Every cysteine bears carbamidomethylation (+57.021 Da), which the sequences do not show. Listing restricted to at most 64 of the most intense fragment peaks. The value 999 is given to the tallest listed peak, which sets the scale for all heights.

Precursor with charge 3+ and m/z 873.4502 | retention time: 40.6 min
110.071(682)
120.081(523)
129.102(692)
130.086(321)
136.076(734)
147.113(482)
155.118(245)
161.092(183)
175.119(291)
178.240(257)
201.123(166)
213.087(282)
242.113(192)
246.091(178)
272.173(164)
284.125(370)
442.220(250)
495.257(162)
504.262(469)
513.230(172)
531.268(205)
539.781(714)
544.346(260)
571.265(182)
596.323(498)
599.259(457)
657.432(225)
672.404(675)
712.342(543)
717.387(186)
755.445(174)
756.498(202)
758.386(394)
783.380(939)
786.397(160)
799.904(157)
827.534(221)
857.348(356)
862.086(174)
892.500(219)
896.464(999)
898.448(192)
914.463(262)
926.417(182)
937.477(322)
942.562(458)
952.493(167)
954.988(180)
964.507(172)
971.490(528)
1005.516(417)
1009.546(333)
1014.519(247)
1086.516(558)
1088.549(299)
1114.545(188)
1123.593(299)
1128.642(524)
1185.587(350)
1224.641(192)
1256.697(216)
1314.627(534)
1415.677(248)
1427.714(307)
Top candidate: [Delta:H(2)C(2)]-KLIDETGSHAIIEVDGGVQGETAPR
Est. probability: 65%
Other possibilities: other (confidence 35%)
Precursor neutral mass: 2617.329 Da
Fragment annotation: y1 = 175.119; y2 = 272.173; y7 = 758.386; y9 = 914.463; y10 = 971.490; y11 = 1086.516; y12 = 1185.587; y13 = 1314.627; y14 = 1427.714; b1 = 155.118; b9^2 = 504.262; b10^2 = 539.781; b11^2 = 596.323; b13^2 = 717.387; y9-H2O = 896.464; b9-H2O^2 = 495.257; b10-NH3^2 = 531.268; b20-H2O^2 = 1014.519; Imm-H = 110.071

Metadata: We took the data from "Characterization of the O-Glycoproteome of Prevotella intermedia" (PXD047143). Sample: Prevotella intermedia ATCC 25611 = DSM 20706. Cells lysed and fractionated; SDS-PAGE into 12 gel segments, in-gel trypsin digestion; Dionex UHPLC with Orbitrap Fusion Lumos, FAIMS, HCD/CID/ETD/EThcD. Sample details: strain: ATCC 25611. Protease: trypsin. Data were collected with HCD fragmentation on Orbitrap Fusion Lumos.